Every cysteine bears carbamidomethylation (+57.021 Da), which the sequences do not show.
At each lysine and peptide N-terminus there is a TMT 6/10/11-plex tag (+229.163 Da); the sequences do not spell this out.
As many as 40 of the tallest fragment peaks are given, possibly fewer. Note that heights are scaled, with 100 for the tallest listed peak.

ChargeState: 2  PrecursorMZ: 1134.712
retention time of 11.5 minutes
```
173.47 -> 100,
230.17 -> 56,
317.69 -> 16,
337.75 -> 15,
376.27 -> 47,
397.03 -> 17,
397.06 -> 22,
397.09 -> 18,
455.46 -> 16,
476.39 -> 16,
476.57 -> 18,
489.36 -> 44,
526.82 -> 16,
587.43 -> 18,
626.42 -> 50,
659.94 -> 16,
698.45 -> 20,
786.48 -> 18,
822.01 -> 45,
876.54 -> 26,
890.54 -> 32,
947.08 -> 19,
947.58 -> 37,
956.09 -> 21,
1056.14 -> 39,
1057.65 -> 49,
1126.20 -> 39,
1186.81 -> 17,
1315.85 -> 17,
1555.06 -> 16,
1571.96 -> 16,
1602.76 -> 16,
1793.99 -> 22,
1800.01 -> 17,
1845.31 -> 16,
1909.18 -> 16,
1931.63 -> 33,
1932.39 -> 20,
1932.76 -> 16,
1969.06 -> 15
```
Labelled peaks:
- tag ion, 230.17
- y1, 376.27
- y2, 489.36
- b1, 587.43
- y3, 626.42
- b7(2+), 786.48
- b8(2+), 822.01
- b9(2+), 890.54
- b10(2+), 947.08
- b10(2+) M+1, 947.58
- precursor-NH3(2+), 1126.20
- b4, 1186.81
- b5, 1315.85
- b7, 1571.96
Match: KKLEEQQAHLK 99%
Molecular formula: C91[13C]16H182N22[15N]4O26
Theoretical neutral mass: 2267.4137 Da
Bonds covered: 7 of 10
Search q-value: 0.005
Organism: Chaetomium thermophilum
Measured neutral mass: 2267.409 Da
Order taken from the database: K2-E4

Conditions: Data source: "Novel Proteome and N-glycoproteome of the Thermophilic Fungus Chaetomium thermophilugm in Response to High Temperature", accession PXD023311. Origin (species): Thermochaetoides thermophila. Recorded for this sample: strain: CGMCC 3.17990; material: mycelium; medium: CCM medium; time: 3 days growth; temperature: 30, 50 and 55 °C mixed in one TMT set; fraction: 13. Proteolysis was carried out with trypsin. The measurements used Q Exactive Plus as the mass spectrometer and HCD for fragmentation.